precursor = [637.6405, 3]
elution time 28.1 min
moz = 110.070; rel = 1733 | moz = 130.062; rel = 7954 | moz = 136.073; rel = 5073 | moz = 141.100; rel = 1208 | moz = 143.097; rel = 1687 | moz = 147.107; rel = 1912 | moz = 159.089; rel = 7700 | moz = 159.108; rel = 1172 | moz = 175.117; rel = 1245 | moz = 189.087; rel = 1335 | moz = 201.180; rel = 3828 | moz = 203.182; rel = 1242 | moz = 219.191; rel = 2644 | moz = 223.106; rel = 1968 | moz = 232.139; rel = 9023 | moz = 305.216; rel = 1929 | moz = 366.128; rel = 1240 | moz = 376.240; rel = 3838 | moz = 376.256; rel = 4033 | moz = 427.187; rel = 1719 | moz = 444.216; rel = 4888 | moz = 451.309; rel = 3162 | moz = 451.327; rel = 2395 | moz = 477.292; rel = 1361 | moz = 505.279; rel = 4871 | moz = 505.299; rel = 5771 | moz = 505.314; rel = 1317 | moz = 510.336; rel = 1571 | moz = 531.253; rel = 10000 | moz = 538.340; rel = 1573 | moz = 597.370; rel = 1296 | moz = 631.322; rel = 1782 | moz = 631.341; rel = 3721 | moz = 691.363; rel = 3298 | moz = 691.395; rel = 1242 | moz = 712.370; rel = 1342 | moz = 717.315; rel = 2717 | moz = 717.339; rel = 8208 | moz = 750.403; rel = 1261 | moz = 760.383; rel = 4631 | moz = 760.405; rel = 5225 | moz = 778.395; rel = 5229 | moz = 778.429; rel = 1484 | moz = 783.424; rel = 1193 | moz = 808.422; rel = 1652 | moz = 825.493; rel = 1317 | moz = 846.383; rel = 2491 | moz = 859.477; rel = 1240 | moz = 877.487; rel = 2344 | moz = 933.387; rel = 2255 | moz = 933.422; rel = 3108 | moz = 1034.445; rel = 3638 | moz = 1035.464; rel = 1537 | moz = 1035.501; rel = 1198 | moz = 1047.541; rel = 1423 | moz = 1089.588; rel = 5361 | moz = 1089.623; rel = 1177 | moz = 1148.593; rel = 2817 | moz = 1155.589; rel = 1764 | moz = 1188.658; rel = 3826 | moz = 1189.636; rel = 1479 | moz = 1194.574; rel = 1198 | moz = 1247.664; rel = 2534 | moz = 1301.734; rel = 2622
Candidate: (+304.21)-AEWSVTSEWSPDGR, very high, 99%
Mods: an iTRAQ 8-plex tag on the N-terminus
Elemental formula: C77[13C]7H123N22[15N]O28
Bond coverage: 12 of 13
Organism: Arachis hypogaea
Order not shown by the fragments: P11-D12
Matched peaks: 531.253 y5+, 232.139 y2+, 717.339 y6+, 159.089 Imm-W, 505.299 b2+, 778.395 b4+, 444.216 y4+, 760.383 b4-H2O+, 376.256 b1+, 1034.445 y9+, 691.363 b3+, 933.422 y8+, 846.383 y7+, 877.487 b5+, 427.187 y4-NH3+, 1047.541 b7-H2O+, 477.292 a2+, 189.087 int. TS, 750.403 a4+, 175.117 y1+, 859.477 b5-H2O+, 1194.574 b8+

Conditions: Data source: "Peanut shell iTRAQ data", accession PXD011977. In terms of species, the sample is from Arachis hypogaea. Protein digestion was performed with trypsin. Note that the instrument was TripleTOF 5600.